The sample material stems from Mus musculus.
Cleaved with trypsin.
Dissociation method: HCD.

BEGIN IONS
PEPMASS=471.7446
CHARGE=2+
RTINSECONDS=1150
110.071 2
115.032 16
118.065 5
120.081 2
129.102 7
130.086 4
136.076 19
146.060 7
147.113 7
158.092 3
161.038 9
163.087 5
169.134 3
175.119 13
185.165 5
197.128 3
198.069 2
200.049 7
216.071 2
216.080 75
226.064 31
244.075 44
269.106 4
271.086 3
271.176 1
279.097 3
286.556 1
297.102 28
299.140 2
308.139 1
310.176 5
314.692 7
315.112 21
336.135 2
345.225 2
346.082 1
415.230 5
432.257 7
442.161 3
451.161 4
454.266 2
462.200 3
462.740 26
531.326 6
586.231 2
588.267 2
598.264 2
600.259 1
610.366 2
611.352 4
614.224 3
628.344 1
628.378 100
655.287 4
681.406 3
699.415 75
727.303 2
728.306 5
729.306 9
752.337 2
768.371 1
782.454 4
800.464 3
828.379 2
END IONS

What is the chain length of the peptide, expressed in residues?
Residues: 9.

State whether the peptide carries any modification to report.
Yes, it carries carbamidomethylation on C1 and dehydration on T2.

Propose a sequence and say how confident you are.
{"C[Carbamidomethyl]T[Dehydrated]APVSGLR": "90%"}

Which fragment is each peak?
| m/z | ion |
|---|---|
| 158.092 | y1-NH3 |
| 169.134 | internal-PV-CO |
| 175.119 | y1 |
| 197.128 | internal-PV |
| 216.080 | a2 |
| 226.064 | b2-H2O |
| 244.075 | b2 |
| 271.176 | y2-NH3 |
| 297.102 | b3-H2O |
| 314.692 | y6++ |
| 315.112 | b3 |
| 345.225 | y3 |
| 415.230 | y4-NH3 |
| 432.257 | y4 |
| 454.266 | internal-PVSGL |
| 462.740 | prec-H2O++ |
| 531.326 | y5 |
| 598.264 | b6 |
| 610.366 | y6-H2O |
| 611.352 | y6-NH3 |
| 628.378 | y6 |
| 655.287 | b7 |
| 681.406 | y7-H2O |
| 699.415 | y7 |
| 768.371 | b8 |
| 782.454 | y8 |

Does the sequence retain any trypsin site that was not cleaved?
Count: 0.

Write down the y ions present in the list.
y1, y3, y4, y5, y6, y7 and y8.

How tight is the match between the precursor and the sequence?
Compared with the calculated m/z (471.7449), the error amounts to -0.7 ppm.